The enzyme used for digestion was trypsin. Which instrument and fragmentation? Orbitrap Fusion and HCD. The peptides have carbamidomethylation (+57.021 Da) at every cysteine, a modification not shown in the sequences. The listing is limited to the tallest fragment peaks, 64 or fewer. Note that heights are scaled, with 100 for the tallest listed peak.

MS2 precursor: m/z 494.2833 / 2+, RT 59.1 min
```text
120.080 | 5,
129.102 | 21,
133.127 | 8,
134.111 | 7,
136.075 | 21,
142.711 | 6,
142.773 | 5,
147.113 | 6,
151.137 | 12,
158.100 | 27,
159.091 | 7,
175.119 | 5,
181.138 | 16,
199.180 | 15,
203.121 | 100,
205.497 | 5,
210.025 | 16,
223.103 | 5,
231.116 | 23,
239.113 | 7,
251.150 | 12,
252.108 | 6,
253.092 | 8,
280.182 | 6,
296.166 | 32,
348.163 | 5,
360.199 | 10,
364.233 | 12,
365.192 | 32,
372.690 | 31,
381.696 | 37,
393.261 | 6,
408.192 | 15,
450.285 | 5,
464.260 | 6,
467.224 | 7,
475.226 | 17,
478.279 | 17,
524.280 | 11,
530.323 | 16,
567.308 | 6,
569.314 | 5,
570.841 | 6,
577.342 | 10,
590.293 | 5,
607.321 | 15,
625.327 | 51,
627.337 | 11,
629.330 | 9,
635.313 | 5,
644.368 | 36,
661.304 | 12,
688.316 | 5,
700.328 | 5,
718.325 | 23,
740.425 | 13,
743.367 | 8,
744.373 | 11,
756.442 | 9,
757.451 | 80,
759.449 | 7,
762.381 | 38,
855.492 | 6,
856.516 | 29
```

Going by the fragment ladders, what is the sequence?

Precursor record: m/z 494.2833 | charge 2+ | neutral mass 986.552 Da.

Beginning at water plus a proton (19.018), read the y ions from the C-terminus:
y1 151.137: +132.119 = K(+4.03)
y2 280.182: +129.045 = E
y3 393.261: +113.079 = L/I
y4 530.323: +137.062 = H
y5 644.368: +114.045 = N
y6 757.451: +113.083 = L/I
y7 856.516: +99.065 = V
MH+ minus the last y ion: 131.04 = M

Match = MVINHLEK[+4.0251], mass (calc.) = 986.552 Da. The mass differences alone cannot distinguish L from I.

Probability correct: 99%
Matched peaks:
mz,ion
133.13,y1-H2O
134.11,y1-NH3
151.14,y1
203.12,a2
231.12,b2
280.18,y2
365.19,int. INH
393.26,y3
464.26,int. VINH
478.28,int. INHL
530.32,y4
627.34,y5-NH3
644.37,y5
740.43,y6-NH3
757.45,y6
856.52,y7